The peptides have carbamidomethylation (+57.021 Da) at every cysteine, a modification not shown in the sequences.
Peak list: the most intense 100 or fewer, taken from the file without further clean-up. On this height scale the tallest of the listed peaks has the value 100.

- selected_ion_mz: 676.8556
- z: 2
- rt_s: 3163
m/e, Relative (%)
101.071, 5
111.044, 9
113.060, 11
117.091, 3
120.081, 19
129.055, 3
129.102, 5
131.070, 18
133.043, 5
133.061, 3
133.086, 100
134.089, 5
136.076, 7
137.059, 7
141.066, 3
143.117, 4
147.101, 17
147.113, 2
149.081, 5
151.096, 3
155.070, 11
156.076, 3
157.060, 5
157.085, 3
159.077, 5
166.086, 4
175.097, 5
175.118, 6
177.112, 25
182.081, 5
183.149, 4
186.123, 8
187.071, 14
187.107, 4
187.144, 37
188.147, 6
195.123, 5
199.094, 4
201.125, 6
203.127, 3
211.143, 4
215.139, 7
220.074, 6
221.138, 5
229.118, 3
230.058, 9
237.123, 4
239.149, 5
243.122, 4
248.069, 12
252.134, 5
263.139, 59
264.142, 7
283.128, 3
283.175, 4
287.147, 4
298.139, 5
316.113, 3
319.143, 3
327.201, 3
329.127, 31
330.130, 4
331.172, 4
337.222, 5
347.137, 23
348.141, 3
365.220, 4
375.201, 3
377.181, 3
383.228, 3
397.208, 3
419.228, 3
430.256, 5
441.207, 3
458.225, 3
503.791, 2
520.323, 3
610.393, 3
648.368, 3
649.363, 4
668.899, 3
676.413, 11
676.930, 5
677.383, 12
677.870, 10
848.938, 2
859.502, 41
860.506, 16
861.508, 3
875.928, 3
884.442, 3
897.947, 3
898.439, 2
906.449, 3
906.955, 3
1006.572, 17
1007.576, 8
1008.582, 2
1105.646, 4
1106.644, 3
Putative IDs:
1. CSVFPIEFVVR [99%]
Modifications: only the fixed ones
Precursor mass error: +0.6 ppm
Explained intensity: 28%
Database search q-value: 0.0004
Order taken from the database: C1-S2, P5-I6, F8-V10
Marked peaks:
- Imm-F, 120.08
- a1, 133.04
- y1, 175.12
- a2, 220.07
- b2-18, 230.06
- b2, 248.07
- a3, 319.14
- b3-18, 329.13
- b3-18 13C, 330.13
- b3, 347.14
- b3 13C, 348.14
- y7^2, 430.26
- y8^2, 503.79
- y4, 520.32
- y5, 649.36
- y7, 859.50
- y7 13C, 860.51
- y7 13C2, 861.51
- y8, 1006.57
- y8 13C, 1007.58
- y8 13C2, 1008.58
- y9, 1105.65
- y9 13C, 1106.64

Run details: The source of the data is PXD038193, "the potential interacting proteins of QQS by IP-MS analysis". Organism(s): Arabidopsis thaliana. Anthers at flower stages 12-15 were collected; proteins were immunoprecipitated via the FLAG or GFP tag and analysed by LC-MS/MS on an LTQ instrument. The digestion used trypsin. The peptide ions were fragmented by HCD; the mass spectrometer was LTQ.